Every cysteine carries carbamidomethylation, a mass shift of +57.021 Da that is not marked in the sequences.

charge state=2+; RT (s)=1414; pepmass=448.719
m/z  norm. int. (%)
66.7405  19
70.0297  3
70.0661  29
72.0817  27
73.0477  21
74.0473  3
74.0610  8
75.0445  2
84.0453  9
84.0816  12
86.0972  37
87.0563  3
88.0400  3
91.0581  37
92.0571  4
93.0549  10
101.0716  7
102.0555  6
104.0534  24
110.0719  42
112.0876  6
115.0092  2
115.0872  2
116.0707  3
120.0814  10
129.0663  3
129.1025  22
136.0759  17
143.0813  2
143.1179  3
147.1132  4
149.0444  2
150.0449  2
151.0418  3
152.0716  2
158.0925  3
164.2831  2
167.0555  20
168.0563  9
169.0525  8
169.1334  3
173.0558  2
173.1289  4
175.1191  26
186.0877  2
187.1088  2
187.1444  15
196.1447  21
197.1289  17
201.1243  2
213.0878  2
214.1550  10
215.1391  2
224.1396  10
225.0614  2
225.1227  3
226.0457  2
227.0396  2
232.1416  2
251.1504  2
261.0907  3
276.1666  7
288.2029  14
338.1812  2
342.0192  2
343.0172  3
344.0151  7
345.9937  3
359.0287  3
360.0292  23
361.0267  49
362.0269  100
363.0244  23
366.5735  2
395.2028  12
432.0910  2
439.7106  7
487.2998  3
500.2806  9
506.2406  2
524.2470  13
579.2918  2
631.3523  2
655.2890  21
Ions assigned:
  86.0972 imm(L/I)
  175.1191 y1
  104.0534 imm(M)
  655.2890 y5
  136.0759 imm(Y)
  524.2470 y4
  395.2028 y3
  224.1396 b2-H2O
  214.1550 a2
  84.0453 imm(E-H2O)
  101.0716 a1
  439.7106 parent-H2O(2+)
  102.0555 imm(E)
  112.0876 imm(R-NH3)
  158.0925 y1-NH3
  225.1227 b2-NH3
  506.2406 y4-H2O
  338.1812 y2
Hits:
- QIMEGYR [near certain, 99%]
Modifications: none
Molecular formula: C38H61N11O12S
Intensity explained: 25%
Bonds covered: 5 of 6
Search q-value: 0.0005
Protein: ABC transporter related protein (Pden_1251, A1B1G2)
Stretches of unproven order: Q1-I2

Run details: The specimen is from Paracoccus denitrificans PD1222. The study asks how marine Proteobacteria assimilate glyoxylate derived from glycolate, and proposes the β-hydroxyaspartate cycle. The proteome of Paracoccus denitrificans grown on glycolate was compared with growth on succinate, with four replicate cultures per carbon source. The protein sample was treated with trypsin for digestion. Tandem mass spectra were obtained on Q Exactive.